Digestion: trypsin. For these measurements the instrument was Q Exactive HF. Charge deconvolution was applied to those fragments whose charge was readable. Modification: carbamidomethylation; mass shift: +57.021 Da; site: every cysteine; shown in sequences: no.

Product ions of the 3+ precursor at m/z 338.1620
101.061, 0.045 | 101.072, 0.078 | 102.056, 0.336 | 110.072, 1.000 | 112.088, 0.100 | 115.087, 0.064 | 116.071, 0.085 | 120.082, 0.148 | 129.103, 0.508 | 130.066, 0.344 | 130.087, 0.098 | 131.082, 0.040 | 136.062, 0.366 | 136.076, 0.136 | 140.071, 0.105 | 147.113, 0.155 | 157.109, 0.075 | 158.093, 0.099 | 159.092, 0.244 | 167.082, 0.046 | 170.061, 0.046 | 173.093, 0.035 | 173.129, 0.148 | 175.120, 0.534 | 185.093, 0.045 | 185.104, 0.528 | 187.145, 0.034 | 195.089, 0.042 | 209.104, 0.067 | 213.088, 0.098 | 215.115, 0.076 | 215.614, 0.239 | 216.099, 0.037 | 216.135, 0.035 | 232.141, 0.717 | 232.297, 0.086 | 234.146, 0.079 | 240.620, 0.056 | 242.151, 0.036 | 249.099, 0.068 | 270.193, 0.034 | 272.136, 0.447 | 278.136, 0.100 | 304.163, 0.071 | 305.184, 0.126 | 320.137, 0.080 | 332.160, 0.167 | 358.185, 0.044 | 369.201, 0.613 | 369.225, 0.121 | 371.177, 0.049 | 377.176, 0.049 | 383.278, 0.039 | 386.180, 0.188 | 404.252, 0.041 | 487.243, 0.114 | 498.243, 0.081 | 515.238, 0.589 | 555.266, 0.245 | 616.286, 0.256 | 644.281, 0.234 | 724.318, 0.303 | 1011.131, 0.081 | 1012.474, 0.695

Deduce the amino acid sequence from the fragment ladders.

From precursor m/z 338.1620 and charge 3+, the neutral mass comes to 1011.464 Da.

From the C-terminus, the y series, with water plus one proton (19.018) as its origin:
y1 175.120: +156.102 = R
y2 232.141: +57.021 = G
y3 369.201: +137.060 = H
y4 498.243: +129.042 = E
y5 555.266: +57.023 = G
From the last y ion up to MH+: 457.21 = an unresolved gap

b ions, from the N-terminus, starting at a proton (1.007):
b2 272.136: +271.129 = possibly D + R (order not shown)
b4 515.238: +243.102 = possibly D + K, or D + Q, or E + N, or G + W (order not shown)
b5 644.281: +129.043 = E
Delta mass, final b ion to full peptide (MH+ minus water): 350.18 = an unresolved gap

From b 272.136, y 555.266 and the neutral mass: 186.08 = W

Putting the steps together: (271.129 Da)WGEHGR. This is not a full sequence.

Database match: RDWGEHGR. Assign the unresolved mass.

RD accounts for the 271.129 gap (calc. 271.128).
Its calculated mass is 1011.463 Da, and the precursor gives 1011.464.

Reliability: high
Ions assigned:
- 102.056: immonium E
- 110.072: immonium H
- 112.088: immonium R-NH3
- 157.109: y1-H2O
- 158.093: y1-NH3
- 159.092: immonium W
- 175.120: y1
- 185.104: y3++
- 195.089: internal HG
- 215.115: y2-NH3
- 232.141: y2
- 240.620: y4-H2O++
- 272.136: b2
- 278.136: y5++
- 332.160: precursor-H2O+++
- 369.201: y3
- 371.177: y6++
- 487.243: a4
- 498.243: y4
- 515.238: b4
- 555.266: y5
- 616.286: a5
- 644.281: b5
- 724.318: y6-NH3
- 1012.474: precursor